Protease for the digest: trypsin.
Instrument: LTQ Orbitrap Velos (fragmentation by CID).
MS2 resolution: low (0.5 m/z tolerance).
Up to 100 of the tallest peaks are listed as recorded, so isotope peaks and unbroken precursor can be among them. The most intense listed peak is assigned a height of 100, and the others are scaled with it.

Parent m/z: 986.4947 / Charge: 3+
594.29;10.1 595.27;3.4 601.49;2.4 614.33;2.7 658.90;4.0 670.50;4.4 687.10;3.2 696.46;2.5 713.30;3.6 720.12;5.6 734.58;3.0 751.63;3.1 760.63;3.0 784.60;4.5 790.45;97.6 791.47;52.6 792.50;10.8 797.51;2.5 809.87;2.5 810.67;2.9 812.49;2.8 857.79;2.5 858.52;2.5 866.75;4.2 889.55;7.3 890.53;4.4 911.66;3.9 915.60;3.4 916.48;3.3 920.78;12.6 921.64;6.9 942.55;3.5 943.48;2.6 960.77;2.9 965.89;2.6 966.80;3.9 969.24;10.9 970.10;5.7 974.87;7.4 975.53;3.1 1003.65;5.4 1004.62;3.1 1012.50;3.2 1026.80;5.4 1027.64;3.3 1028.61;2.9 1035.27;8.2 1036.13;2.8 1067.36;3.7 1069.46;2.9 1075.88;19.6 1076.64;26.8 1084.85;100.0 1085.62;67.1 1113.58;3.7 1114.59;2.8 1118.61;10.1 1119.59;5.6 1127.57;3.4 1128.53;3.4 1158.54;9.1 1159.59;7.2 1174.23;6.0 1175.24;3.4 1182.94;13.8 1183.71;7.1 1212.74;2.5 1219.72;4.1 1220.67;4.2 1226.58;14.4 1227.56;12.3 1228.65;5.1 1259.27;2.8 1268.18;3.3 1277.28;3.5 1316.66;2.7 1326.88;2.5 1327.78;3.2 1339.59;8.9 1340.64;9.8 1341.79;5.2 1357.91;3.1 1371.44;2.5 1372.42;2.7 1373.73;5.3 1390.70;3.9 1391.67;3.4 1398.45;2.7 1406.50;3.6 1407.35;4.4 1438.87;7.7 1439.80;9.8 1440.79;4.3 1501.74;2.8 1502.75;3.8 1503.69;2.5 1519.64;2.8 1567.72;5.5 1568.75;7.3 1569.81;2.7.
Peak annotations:
ion	m/z
y6	594.29
y8	790.45
y9	889.55
y10	1003.65
y11	1118.61
y12	1219.72
y14	1390.70
y16 2+	809.87
b8	1012.50
b9	1127.57
b10	1226.58
b11	1339.59
b13	1567.72
b16 2+	920.78
b18 2+	1035.27
b19 2+	1084.85
b21 2+	1182.94
b17-H2O 2+	969.24
b19-H2O 2+ or b19-NH3 2+	1075.88
y6 isotope	595.27
y8 isotope	791.47
y9 isotope	890.53
y10 isotope	1004.62
y11 isotope	1119.59
b10 isotope	1227.56
y14 isotope	1391.67
Suggested sequence: IITDYKDYDVLVEGNTDNVPVSTTSAK
Probability: 0.99
Backbone bonds with an ion: 11 of 26; Measured neutral mass: 2956.462 Da; Stretches of unproven order: I1-Y8, V12-E13, G14-N15, P20-V21, S22-K27